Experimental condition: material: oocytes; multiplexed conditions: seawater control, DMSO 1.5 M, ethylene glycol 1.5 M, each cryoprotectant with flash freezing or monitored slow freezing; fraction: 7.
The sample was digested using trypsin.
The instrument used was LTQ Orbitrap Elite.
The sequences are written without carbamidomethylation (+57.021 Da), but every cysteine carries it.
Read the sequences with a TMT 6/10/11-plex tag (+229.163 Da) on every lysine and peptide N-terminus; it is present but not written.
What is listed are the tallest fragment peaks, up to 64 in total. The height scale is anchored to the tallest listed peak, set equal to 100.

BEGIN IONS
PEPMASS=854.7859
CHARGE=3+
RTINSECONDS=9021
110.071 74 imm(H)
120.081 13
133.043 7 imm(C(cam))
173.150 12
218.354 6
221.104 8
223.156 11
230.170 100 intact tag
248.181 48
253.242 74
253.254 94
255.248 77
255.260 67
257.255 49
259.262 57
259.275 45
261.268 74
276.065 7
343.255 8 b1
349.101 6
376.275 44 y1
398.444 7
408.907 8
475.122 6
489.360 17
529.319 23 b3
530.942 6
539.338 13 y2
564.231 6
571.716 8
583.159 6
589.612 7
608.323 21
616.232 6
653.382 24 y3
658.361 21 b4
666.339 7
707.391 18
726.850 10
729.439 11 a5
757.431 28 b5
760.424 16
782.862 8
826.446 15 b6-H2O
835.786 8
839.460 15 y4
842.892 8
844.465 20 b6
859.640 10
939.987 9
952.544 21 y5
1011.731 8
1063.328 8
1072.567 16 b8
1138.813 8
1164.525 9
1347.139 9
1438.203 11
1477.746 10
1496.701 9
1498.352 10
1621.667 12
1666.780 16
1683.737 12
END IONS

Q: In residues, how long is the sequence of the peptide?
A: The peptide has 17 residues.

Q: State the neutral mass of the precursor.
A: Neutral mass = 3 × (m/z − 1.00728) = 2561.336 Da.

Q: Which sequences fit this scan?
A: IADEVSIDCQHLLWNYK
Posterior probability: 99%

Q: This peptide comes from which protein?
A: Golgi apparatus protein 1 (MGAL_10B091160, A0A8B6HJY5), residues 147 to 163.

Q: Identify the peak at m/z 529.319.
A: Ion: b3. m/z: 529.319. Corresponds to the first 3 residues (IAD), charge 1+.

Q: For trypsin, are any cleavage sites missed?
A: No.